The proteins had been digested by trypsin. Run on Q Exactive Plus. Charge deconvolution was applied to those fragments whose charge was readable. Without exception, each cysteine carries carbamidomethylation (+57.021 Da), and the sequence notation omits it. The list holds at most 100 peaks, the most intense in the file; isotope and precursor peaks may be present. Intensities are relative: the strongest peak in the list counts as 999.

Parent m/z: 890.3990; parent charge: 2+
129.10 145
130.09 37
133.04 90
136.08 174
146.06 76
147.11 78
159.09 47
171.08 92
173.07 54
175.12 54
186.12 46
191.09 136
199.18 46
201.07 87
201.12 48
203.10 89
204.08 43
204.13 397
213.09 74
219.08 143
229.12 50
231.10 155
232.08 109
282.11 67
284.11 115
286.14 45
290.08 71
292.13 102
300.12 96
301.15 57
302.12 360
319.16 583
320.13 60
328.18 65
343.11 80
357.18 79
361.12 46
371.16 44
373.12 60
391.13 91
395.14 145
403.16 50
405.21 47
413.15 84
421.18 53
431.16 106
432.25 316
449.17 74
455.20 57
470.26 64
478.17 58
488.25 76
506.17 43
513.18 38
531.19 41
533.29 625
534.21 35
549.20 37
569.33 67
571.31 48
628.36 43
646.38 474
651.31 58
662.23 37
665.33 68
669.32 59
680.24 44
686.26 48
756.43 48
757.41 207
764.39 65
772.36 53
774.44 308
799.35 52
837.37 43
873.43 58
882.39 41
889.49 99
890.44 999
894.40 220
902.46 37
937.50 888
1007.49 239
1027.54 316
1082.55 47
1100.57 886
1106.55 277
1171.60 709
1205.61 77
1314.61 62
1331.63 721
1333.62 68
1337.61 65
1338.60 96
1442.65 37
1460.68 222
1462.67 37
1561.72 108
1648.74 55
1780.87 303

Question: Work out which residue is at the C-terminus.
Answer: Lysine (K).

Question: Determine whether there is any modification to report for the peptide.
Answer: Negative.

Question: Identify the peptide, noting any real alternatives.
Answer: MSTECAYYQLTIDGK [0.99]

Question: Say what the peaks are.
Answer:
- 147.11: y1
- 204.13: y2
- 319.16: y3
- 432.25: y4
- 533.29: y5
- 646.38: y6
- 774.44: y7
- 937.50: y8
- 1100.57: y9
- 1171.60: y10
- 1331.63: y11
- 1460.68: y12
- 1561.72: y13
- 1648.74: y14
- 219.08: b2
- 320.13: b3
- 449.17: b4
- 680.24: b6
- 129.10: y1-H2O
- 130.09: y1-NH3
- 186.12: y2-H2O
- 301.15: y3-H2O
- 628.36: y6-H2O
- 756.43: y7-H2O
- 757.41: y7-NH3
- 1082.55: y9-H2O
- 1314.61: y11-NH3
- 772.36: y13-H2O++
- 201.07: b2-H2O
- 302.12: b3-H2O
- 431.16: b4-H2O
- 662.23: b6-H2O
- 191.09: a2
- 292.13: a3
- 421.18: a4
- 201.12: int ID-CO
- 203.10: int TE-CO
- 204.08: int CA-CO
- 213.09: int TE-H2O
- 229.12: int ID
- 231.10: int TE
- 232.08: int CA
- 286.14: int IDG
- 290.08: int EC
- 343.11: int ECA-H2O
- 361.12: int ECA
- 373.12: int TEC-H2O
- 391.13: int TEC
- 395.14: int CAY
- 405.21: int YQL
- 455.20: int YYQ
- 133.04: immonium C(cam)
- 136.08: immonium Y

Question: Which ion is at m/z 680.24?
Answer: m/z: 680.24 | Ion: b6 | Description: the first 6 residues (MSTECA), charge 1+

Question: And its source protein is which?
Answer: Phage major tail tube protein (DP202_18170, A0A330G5Z8), residues 129 to 143 (shared; other genes: 2).

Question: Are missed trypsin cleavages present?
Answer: No.

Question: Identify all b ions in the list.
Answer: b2, b3, b4 and b6.